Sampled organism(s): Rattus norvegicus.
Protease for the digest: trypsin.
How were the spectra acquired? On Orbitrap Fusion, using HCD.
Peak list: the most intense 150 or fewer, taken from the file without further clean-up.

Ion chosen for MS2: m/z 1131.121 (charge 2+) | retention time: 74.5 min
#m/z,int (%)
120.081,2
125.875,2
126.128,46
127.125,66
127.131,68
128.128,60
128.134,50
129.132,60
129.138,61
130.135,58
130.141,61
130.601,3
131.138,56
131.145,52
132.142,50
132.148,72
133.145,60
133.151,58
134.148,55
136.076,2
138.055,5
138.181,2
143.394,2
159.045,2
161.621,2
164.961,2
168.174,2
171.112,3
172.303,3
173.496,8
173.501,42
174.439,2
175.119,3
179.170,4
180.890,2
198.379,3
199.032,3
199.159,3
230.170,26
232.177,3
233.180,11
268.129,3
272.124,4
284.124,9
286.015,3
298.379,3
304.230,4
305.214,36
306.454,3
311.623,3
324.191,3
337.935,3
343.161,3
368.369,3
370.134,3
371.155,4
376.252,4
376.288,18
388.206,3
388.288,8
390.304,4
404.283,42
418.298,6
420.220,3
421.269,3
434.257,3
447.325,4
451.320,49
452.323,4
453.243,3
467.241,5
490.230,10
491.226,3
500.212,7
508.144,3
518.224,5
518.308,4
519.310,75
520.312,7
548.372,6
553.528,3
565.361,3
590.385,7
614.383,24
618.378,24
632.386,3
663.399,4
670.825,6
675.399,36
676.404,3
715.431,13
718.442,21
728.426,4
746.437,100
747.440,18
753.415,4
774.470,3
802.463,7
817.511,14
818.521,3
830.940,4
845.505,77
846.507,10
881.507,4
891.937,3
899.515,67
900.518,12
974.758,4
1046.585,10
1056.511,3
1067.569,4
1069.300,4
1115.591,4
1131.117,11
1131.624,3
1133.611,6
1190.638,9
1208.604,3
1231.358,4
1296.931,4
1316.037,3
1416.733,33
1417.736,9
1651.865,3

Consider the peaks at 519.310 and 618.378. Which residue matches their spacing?
Difference 99.068, in line with valine (V) (residue mass 99.068).

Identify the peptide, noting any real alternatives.
* [+304.2071]-VDVGAVPEGSFPSTYK[+304.2071], probability 0.99

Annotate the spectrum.
mz,ion
120.081,Imm-F
126.128,tag reporter
127.125,tag reporter
127.131,tag reporter
128.128,tag reporter
128.134,tag reporter
129.132,tag reporter
129.138,tag reporter
130.135,tag reporter
130.141,tag reporter
131.138,tag reporter
131.145,tag reporter
132.142,tag reporter
132.148,tag reporter
133.145,tag reporter
133.151,tag reporter
134.148,tag reporter
136.076,Imm-Y
171.112,internal AV
272.124,internal DVG
284.124,internal PEG
305.214,intact tag
343.161,internal DVGA
371.155,internal PEGS
376.288,a1
404.283,b1
451.320,y1
452.323,y1 isotope
518.224,internal PEGSF
519.310,b2
520.312,b2 isotope
590.385,a3
614.383,y2
618.378,b3
675.399,b4
676.404,b4 isotope
715.431,y3
718.442,a5
728.426,b5-18
746.437,b5
747.440,b5 isotope
802.463,y4
817.511,a6
818.521,a6 isotope
845.505,b6
846.507,b6 isotope
881.507,y5-18
899.515,y5
900.518,y5 isotope
1046.585,y6
1131.117,p^2
1131.624,p^2 isotope
1133.611,y7
1190.638,y8
1416.733,y10
1417.736,y10 isotope